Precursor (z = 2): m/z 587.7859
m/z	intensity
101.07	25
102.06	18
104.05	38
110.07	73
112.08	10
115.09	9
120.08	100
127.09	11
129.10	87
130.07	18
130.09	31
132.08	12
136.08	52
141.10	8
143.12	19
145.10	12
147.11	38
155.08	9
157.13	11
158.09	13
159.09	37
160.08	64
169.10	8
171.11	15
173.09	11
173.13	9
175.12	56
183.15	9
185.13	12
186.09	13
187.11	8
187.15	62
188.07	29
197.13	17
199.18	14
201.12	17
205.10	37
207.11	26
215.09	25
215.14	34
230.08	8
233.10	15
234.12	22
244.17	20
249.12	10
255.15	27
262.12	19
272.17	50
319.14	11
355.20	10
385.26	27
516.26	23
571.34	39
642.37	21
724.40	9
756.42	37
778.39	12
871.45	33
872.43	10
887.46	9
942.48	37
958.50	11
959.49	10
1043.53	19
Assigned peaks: 104.05 [immonium M], 158.09 [y1-NH3], 159.09 [immonium W], 175.12 [y1], 205.10 [a2], 215.09 [b2-H2O], 233.10 [b2], 255.15 [y2-NH3], 272.17 [y2], 385.26 [y3], 571.34 [y4], 642.37 [y5], 756.42 [y6], 871.45 [y7], 942.48 [y8], 1043.53 [y9]
What it could be: {"MTADNAWLPR": "99%"}
Modified residues: none | Calculated monoisotopic mass: 1173.5601 Da | Mass error: -2.4 ppm | Backbone bonds with an ion: 9 of 9 | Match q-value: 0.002 | Protein: Elongation factor 3 (NCU07922, Q7S9Z6) | Protein positions: 845-854

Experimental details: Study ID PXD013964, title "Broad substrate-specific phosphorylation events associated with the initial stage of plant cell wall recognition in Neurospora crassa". The material is from Neurospora crassa. Experimental condition: strain: FGSC 2489; genotype: wild type; medium: Vogel's salts, pre-grown on 2% sucrose; treatment: D-galacturonic acid + L-rhamnose; dose: 1 mM each; time: 2 minute. The protease here was trypsin. Analysis was carried out on Q Exactive.